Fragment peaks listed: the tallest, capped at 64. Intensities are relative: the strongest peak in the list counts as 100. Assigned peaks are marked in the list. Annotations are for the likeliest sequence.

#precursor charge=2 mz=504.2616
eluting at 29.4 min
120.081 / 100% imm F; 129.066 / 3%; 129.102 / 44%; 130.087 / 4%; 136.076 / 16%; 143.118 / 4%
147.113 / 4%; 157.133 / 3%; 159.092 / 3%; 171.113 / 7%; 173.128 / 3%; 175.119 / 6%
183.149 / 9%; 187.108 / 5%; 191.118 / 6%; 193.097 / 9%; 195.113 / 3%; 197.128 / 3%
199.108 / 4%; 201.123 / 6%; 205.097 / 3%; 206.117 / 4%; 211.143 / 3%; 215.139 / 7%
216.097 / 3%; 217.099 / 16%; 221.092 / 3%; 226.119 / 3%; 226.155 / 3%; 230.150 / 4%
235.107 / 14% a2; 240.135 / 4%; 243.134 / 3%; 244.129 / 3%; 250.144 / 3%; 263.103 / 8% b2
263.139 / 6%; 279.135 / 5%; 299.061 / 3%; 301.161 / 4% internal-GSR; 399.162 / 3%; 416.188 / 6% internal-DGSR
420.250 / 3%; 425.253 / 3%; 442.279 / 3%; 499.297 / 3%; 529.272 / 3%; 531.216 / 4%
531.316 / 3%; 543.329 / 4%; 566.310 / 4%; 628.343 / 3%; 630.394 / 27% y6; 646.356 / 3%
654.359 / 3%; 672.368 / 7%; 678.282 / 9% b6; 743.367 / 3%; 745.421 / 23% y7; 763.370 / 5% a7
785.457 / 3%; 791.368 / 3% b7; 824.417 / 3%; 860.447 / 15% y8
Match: FDDGSRIVV
Probability: 99%
Mods: none
Formula: C44H70N12O15
Calculated monoisotopic mass: 1006.5084 Da
Matched intensity: 44%
Bond coverage: 5 of 8
Residues the ladder does not order: G4-R6

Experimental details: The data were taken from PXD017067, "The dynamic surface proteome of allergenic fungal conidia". Live conidia washed in ammonium bicarbonate, shaved with trypsin for 5 min, filtered and dried; secreted proteins purified by C4 SPE and digested. Nano-RSLC C18 reversed-phase, Q Exactive Plus/HF, positive mode, Top10 DDA with HCD. The sample: organism: Alternaria alternata; material: resting conidia. The proteins had been digested by trypsin.